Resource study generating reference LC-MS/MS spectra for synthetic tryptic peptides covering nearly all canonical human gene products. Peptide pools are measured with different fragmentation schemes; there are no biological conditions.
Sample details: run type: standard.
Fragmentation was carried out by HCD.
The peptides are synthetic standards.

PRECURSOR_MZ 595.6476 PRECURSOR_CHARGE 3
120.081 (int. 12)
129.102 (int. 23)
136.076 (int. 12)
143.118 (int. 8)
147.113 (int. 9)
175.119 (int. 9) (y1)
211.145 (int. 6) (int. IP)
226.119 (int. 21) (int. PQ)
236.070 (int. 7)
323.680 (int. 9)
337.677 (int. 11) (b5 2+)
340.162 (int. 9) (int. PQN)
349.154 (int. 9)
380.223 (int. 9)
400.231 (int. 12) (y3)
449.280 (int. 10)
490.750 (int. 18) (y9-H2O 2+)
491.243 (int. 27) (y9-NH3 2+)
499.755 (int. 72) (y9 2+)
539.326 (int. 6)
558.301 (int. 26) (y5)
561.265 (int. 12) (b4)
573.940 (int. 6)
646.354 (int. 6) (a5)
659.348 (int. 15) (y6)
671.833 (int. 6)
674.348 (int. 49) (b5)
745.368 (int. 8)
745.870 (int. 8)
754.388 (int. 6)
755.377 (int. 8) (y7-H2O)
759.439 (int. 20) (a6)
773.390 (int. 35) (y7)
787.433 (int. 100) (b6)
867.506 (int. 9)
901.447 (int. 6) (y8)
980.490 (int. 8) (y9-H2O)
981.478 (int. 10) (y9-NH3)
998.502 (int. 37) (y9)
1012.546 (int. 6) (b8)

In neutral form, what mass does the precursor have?
In daltons, 1783.921, from (m/z − 1.00728) × 3.

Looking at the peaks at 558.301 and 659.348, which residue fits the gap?
The gap is 101.047, which matches threonine (T), residue mass 101.048.

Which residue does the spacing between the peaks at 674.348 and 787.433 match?
The spacing of 113.085 matches leucine or isoleucine (L/I), whose residue mass is 113.084.

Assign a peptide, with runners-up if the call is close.
MRLC(+57.02)LIPQNTGTPQR
Confidence in the match: very strong, 99%

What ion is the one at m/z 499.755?
m/z 499.755 is labelled y9 2+, which refers to the last 9 residues (PQNTGTPQR), charge 2+.

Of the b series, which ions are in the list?
b4, b5, b6 and b8.

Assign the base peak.
At m/z 787.433: b6, corresponding to the first 6 residues (MRLCLI), charge 1+.

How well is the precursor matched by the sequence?
The calculated m/z equals 595.6468; accordingly, the error equals +1.4 ppm.